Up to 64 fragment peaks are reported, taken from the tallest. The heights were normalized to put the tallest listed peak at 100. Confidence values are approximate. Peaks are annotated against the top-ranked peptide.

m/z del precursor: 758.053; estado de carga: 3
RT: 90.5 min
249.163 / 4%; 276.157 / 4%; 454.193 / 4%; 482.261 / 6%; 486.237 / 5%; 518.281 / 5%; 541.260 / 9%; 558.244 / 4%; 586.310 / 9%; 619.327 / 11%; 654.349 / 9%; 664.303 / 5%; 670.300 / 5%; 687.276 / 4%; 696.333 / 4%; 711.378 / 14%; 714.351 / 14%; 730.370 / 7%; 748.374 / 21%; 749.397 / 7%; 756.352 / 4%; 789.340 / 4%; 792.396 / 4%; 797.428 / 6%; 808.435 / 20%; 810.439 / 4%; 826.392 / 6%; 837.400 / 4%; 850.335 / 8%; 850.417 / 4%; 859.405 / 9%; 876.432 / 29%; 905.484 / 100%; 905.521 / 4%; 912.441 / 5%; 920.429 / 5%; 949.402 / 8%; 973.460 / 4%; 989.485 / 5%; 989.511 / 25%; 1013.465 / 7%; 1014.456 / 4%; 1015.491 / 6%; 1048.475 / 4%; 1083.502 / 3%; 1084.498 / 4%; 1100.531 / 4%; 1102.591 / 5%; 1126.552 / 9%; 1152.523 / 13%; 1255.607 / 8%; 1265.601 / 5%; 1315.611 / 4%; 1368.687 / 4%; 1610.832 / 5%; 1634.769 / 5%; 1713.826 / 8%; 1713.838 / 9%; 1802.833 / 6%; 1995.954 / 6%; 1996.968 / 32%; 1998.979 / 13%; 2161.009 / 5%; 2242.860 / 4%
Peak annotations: 276.157 [y2 +EK]; 518.281 [y4 +IE]; 619.327 [y5 +T]; 748.374 [y6 +E]; 876.432 [y7 +Q]; 989.511 [y8 +I]; 1102.591 [y9 +L]; 920.429 [b8]; 1083.502 [b9 +Y]; 1996.968 [b17]; 730.370 [y6-18]; 859.405 [y7-17]; 586.310 [y10-18(2+)]; 482.261 [b5-17]; 1152.523 [b10-18]; 1265.601 [b11-18]; 1084.498 [b9 isotope]
Rank 1: IGITNYEEYSLIQETIEEK
Confidence in the match: 0.99
Mods: none
Calculated monoisotopic mass: 2271.1158 Da
Bonds covered: 9 of 18
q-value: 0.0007
Protein match: Talin-2 (TLN2, Q9Y4G6)
Protein positions: 121-139
Organism: Homo sapiens
Order not fixed by the main ion series: I1-E8, I16-E17, E18-K19

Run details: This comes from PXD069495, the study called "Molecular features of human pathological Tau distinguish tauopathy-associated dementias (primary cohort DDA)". Sample origin: Homo sapiens. The proteins had been digested by trypsin. Spectra were acquired on timsTOF Pro.